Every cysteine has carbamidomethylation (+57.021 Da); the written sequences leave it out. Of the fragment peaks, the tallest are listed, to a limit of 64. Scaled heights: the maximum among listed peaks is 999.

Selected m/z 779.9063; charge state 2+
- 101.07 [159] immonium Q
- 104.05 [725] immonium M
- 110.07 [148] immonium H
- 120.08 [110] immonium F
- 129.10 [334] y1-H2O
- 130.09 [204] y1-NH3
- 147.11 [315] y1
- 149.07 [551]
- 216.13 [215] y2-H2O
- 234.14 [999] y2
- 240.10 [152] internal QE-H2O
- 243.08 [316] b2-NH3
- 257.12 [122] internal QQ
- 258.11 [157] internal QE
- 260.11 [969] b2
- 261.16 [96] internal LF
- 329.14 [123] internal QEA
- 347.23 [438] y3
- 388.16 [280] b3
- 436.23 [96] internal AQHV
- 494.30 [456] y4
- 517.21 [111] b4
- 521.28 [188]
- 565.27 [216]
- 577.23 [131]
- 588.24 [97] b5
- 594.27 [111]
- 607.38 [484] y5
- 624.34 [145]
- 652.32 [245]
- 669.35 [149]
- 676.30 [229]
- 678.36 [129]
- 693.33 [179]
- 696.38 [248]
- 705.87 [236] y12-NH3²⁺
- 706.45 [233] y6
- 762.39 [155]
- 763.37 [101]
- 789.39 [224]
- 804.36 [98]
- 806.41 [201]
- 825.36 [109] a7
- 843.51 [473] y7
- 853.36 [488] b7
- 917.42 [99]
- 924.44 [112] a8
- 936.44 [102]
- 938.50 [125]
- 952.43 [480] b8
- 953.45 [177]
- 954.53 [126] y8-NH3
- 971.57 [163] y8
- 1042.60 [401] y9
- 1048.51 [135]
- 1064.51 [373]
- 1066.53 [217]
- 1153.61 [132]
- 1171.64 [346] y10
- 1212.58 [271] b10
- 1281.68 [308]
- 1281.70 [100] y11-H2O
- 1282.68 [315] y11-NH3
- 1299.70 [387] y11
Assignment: MQQEAQHVLFLSK, 99%
Mods: none
Calculated mass: 1557.7973 Da
Measured neutral mass: 1557.798 Da

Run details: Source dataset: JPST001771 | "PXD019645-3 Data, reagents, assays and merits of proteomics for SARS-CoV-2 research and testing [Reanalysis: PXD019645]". Conditions of this sample: material: cells. The peptides result from digestion with trypsin. Instrument = Orbitrap Fusion Lumos.